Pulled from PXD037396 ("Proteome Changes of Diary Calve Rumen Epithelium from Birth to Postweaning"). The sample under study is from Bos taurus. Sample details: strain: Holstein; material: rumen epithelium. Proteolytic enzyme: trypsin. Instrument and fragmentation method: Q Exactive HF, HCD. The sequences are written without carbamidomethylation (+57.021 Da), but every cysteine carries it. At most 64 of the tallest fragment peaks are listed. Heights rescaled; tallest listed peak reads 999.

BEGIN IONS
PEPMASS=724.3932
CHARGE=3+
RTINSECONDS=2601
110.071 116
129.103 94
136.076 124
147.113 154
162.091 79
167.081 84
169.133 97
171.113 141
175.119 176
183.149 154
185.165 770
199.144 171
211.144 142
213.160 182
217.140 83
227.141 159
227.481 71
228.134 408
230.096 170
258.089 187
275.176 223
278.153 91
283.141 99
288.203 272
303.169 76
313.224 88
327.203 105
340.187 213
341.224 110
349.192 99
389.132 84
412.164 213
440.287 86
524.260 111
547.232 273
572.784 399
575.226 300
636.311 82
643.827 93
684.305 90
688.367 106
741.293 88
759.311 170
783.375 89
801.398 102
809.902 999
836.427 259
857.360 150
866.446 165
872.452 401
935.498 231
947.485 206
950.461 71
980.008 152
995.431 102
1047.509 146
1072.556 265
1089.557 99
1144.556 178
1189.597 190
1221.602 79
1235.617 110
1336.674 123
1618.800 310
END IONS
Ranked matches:
1. VIGGLLPGQTYHVTVTCSLR (confident)
Mods: only the fixed ones
Bond coverage: 12 of 19
Protein's organism: Bos taurus
Precursor neutral mass: 2170.158 Da
Order taken from the database: V1-I2, P7-Q9, T14-V15, T16-S18
Fragment annotation: 110.071 [immonium H] | 136.076 [immonium Y] | 171.113 [int. IG] | 175.119 [y1] | 183.149 [int. LP-CO] | 185.165 [a2] | 211.144 [int. LP] | 213.160 [b2] | 228.134 [int. IGG] | 283.141 [int. PGQ] | 288.203 [y2] | 327.203 [b4] | 440.287 [b5] | 636.311 [y5] | 684.305 [int. PGQTYH] | 801.398 [y14-NH3 2+] | 809.902 [y14 2+] | 836.427 [y7] | 866.446 [y15 2+] | 935.498 [y8] | 980.008 [y18 2+] | 1072.556 [y9] | 1235.617 [y10] | 1336.674 [y11] | 1618.800 [y14]